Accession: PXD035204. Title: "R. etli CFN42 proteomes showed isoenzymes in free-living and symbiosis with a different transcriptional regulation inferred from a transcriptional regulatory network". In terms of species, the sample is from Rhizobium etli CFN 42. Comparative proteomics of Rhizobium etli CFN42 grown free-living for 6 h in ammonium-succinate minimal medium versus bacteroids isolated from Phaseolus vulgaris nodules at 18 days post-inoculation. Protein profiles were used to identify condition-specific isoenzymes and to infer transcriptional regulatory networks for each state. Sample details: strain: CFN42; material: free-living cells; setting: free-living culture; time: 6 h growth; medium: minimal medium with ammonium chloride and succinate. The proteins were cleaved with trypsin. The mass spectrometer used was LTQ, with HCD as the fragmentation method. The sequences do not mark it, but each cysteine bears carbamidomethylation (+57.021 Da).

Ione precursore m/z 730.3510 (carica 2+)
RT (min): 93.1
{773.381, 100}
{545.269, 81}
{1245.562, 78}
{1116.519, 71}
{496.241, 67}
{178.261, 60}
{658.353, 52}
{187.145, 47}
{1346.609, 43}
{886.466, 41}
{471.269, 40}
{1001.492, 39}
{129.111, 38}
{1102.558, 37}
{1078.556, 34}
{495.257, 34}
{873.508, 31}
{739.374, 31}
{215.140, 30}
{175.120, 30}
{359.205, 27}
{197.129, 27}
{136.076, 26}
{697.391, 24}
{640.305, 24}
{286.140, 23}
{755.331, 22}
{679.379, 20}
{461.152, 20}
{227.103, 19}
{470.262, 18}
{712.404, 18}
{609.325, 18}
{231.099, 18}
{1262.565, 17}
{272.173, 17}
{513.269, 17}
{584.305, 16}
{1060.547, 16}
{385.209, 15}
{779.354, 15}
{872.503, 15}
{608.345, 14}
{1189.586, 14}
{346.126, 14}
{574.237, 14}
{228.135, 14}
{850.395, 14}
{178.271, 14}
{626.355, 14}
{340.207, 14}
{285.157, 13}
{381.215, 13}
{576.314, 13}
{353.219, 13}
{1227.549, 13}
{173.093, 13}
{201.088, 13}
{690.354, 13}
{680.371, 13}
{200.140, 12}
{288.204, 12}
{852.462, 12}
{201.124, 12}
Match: ITEDDIDIGESPR
Posterior probability: 0.99
Theoretical neutral mass: 1458.6838 Da | Matched intensity: 46% | Cleavages seen: 11 of 12 | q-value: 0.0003 | Source protein: Hypothetical conserved protein (RHE_CH01170, Q2KB11) | Residues: 56-68 | Species: Rhizobium etli | Stretches of unproven order: G9-E10
Fragment annotation: y1 at 175.12, a2 at 187.15, b2-H2O at 197.13, b2 at 215.14, int. TE at 231.10, y2 at 272.17, int. DIG at 286.14, int. TED at 346.13, y3 at 359.21, int. TEDD at 461.15, y5 at 545.27, b5 at 574.24, y6 at 658.35, y7 at 773.38, y8 at 886.47, y9 at 1001.49, y10 at 1116.52, y11-H2O at 1227.55, y11 at 1245.56, y12 at 1346.61